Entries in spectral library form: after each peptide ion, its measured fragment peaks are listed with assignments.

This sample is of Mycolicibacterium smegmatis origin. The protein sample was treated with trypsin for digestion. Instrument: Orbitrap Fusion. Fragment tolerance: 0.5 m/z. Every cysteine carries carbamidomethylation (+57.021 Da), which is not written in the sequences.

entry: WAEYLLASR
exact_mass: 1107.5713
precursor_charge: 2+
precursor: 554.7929
# mz|abundance|assignment
120.21|8|
129.09|19|
130.10|38|
132.04|16|
136.09|46|Y immonium
147.06|8|
158.03|20|
159.09|84|
160.07|8|
166.04|10|
170.12|31|
173.05|25|
175.16|33|y1
185.16|17|
187.15|21|
193.09|22|
201.13|20|
213.11|16|
214.14|8|
217.21|15|
221.25|9|
230.10|48|a2
235.00|11|
240.22|13|b2-H2O
241.12|21|
244.12|13|y2-H2O
245.13|8|
247.09|10|
258.12|47|b2
303.31|21|
333.24|26|y3
355.96|11|
370.14|14|
375.20|10|
382.01|9|
387.13|39|b3
388.24|14|b3 13C
429.14|8|
446.29|65|y4
447.30|10|y4 13C
473.21|15|
489.04|12|
490.09|13|
505.31|17|
522.42|13|
532.83|13|
546.44|29|
559.36|39|y5
591.25|24|
603.33|8|
612.95|7|
690.47|8|
691.34|10|
709.46|17|
717.53|8|
722.46|66|y6
723.42|15|y6 13C
729.46|8|
749.53|10|
833.52|10|y7-H2O
851.47|100|y7
852.47|32|y7 13C
922.55|75|y8
923.43|23|y8 13C
$$$$
Certainty: 0.99

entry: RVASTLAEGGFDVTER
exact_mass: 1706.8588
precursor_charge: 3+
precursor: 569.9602
# mz|abundance|assignment
120.19|13|F immonium
129.12|31|a1
130.14|28|
136.04|22|
143.06|17|
147.09|19|
157.19|21|y1-H2O
169.07|30|
173.15|30|
175.16|45|y1
183.09|17|
185.13|25|
193.18|16|
199.18|20|
201.10|42|
235.21|17|
244.11|13|
296.00|13|
299.28|24|a3
314.11|21|
327.10|15|b3
355.04|13|
364.68|13|
388.17|17|
400.54|13|
405.26|31|y3
406.24|13|
414.17|14|
471.28|22|
488.17|20|
497.29|61|b5-H2O
504.34|59|y4
506.27|22|
515.42|60|b5
517.16|18|
552.70|23|
600.51|42|
619.22|67|y5
620.28|34|y5 13C
628.54|67|b6
629.63|19|b6 13C
638.37|22|
656.45|18|
671.45|25|a7
691.33|14|y13^2
699.40|47|b7
700.37|16|b7 13C
715.70|14|
717.86|14|
739.54|20|
766.33|26|y6
769.59|30|
823.43|24|y7
824.38|20|
826.38|55|
855.55|14|
880.42|100|y8
881.37|25|y8 13C
939.45|35|
942.63|18|b10
955.55|13|
1009.45|17|y9
1026.47|22|
1080.51|23|y10
$$$$
Certainty: 0.99